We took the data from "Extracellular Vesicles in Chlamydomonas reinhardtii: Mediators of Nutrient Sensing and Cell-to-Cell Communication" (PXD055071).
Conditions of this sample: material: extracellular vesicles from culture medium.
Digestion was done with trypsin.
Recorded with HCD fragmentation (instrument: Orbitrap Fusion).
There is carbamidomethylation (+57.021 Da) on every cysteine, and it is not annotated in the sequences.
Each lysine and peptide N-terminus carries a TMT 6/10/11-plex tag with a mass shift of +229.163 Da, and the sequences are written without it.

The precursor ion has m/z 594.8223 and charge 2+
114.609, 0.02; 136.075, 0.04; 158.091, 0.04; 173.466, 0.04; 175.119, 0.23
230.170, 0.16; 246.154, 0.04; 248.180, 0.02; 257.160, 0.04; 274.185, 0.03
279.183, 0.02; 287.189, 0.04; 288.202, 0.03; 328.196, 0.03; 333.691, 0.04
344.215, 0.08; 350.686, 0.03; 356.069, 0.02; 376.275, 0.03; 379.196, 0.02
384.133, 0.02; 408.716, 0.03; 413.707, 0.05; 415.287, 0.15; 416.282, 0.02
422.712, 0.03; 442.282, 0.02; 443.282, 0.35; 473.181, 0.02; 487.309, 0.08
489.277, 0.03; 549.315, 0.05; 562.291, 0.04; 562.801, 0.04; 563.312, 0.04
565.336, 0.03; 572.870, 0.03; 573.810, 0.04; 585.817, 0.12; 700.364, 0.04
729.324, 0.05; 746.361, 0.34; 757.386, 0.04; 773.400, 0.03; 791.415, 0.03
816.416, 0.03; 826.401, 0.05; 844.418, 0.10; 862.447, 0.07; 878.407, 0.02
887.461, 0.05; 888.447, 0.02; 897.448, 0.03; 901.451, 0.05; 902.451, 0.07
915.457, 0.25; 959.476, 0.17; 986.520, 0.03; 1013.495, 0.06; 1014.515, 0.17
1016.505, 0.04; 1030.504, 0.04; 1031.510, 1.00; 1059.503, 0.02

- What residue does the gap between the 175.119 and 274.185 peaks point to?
  With a residue mass of 99.068, valine (V) matches the gap of 99.066.

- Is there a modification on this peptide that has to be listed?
  None.

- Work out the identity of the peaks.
  443.282 b3
746.361 y7
915.457 b8
175.119 y1
1014.515 b9
230.170 cleaved tag
415.287 a3
585.817 prec-18^2
844.418 b7
344.215 b2
902.451 y9
887.461 a8
826.401 b7-18
700.364 b5
257.160 y2-17
757.386 b6
287.189 b1
158.091 y1-17
489.277 y5
897.448 b8-18
274.185 y2
328.196 y3-17
473.181 int. PCGSA

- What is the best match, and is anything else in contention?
  GGVPCGSAVR
Confidence: confident

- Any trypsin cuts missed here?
  No missed cleavages.

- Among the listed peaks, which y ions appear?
  y1, y2, y5, y7 and y9.

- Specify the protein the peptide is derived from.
  Pherophorin domain-containing protein (CHLRE_06g258800v5, A0A2K3DMI5), residues 940 to 949; the same sequence is also encoded elsewhere (other genes: 1).